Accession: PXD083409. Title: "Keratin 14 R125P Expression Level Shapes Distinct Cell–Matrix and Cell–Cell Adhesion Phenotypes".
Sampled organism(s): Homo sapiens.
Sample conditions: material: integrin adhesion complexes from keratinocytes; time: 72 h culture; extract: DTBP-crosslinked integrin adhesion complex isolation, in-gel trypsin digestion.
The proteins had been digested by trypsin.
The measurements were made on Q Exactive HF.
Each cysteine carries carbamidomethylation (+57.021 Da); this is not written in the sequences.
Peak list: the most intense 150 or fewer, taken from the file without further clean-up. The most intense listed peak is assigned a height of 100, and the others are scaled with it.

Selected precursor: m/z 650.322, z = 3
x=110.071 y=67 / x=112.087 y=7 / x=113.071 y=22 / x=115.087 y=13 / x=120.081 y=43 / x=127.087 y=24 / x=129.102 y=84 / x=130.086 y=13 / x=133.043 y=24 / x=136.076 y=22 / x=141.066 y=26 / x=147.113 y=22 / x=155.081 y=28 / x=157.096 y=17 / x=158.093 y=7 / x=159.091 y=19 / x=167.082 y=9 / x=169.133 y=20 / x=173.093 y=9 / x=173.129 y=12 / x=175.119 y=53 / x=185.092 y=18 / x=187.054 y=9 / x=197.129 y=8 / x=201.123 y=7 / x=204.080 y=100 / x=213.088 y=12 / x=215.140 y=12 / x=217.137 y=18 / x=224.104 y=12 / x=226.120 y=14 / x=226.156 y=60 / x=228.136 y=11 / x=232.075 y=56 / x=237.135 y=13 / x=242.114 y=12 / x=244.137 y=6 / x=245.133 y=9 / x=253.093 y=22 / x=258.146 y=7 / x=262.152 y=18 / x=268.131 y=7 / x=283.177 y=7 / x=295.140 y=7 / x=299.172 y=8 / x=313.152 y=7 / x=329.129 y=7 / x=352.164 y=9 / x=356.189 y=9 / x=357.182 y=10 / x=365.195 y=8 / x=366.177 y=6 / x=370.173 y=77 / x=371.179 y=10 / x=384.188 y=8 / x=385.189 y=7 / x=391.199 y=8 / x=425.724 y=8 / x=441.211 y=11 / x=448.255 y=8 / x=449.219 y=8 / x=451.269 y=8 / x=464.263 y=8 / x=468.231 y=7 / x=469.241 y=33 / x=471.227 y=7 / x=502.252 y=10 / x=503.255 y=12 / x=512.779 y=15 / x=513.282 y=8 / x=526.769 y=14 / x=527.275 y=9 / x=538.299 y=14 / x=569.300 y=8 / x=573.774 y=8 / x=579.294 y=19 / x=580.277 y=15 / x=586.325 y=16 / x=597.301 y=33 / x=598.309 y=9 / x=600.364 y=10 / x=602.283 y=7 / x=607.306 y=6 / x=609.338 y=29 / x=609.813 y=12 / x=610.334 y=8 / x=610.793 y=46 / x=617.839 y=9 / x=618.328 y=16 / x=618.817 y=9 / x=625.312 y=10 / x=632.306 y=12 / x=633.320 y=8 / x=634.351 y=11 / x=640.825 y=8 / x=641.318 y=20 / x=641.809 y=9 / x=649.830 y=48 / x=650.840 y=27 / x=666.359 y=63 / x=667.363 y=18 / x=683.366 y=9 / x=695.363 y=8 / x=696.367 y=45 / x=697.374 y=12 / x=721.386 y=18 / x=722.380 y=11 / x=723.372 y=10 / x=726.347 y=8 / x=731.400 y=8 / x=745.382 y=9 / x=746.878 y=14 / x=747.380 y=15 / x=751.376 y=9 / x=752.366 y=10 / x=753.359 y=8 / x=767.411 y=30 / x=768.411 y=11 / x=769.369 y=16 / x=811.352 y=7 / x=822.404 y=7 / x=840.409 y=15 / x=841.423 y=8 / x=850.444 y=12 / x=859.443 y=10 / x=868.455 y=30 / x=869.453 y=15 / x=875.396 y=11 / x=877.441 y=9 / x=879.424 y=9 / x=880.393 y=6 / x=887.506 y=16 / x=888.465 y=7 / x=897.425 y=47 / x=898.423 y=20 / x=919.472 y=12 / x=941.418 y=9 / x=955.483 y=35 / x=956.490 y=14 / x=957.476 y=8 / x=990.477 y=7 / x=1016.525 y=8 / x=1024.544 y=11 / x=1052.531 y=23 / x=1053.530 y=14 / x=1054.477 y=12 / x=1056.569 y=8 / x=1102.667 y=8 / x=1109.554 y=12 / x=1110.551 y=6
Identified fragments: 370.173 (y3 +HDV), 469.241 (y4 +V), 597.301 (y5 +Q), 696.367 (y6 +V), 767.411 (y7 +A), 868.455 (y8 +T), 955.483 (y9 +S), 1052.531 (y10 +P), 526.769 (y10++), 1109.554 (y11 +G), 746.878 (y16++), 859.443 (y18++ +PK), 232.075 (b2 +CA), 329.129 (b3 +P), 769.369 (b8), 840.409 (b9 +A), 897.425 (b10 +G), 449.219 (b10++), 352.164 (y3-H2O), 226.120 (y4-H2O++), 579.294 (y5-H2O), 580.277 (y5-NH3), 850.444 (y8-H2O), 425.724 (y8-H2O++), 625.312 (y13-H2O++), 822.404 (b9-H2O), 879.424 (b10-H2O), 880.393 (b10-NH3), 133.043 (a1), 204.080 (a2), 224.104 (internal GPS-H2O), 242.114 (internal GPS), 283.177 (internal KPG), 299.172 (internal AVQ), 313.152 (internal PGAS), 365.195 (internal QVH), 384.188 (internal PGASA), 441.211 (internal PGASAG), 451.269 (internal PKPGA), 464.263 (internal VQVH), 538.299 (internal PKPGAS), 110.071 (Imm-H), 371.179 (y3 isotope), 527.275 (y10++ isotope), 598.309 (y5 isotope), 697.374 (y6 isotope), 747.380 (y16++ isotope), 768.411 (y7 isotope), 869.453 (y8 isotope), 898.423 (b10 isotope), 956.490 (y9 isotope), 1053.530 (y10 isotope), 1110.551 (y11 isotope)
Peptide call: CAPKPGASAGPSTAVQVHDV
Match confidence: confident, 99%
Other possibilities: nothing close
Modified residues: only the fixed ones | Formula: C82H133N25O28S | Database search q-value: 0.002 | Source protein: Laminin subunit beta-3 (LAMB3, Q13751) | Position in protein: 259-278 | Observed mass: 1947.944 Da | Specificity: one end was not made by the enzyme | Stretches of unproven order: C1-A2, P5-S8, H18-V20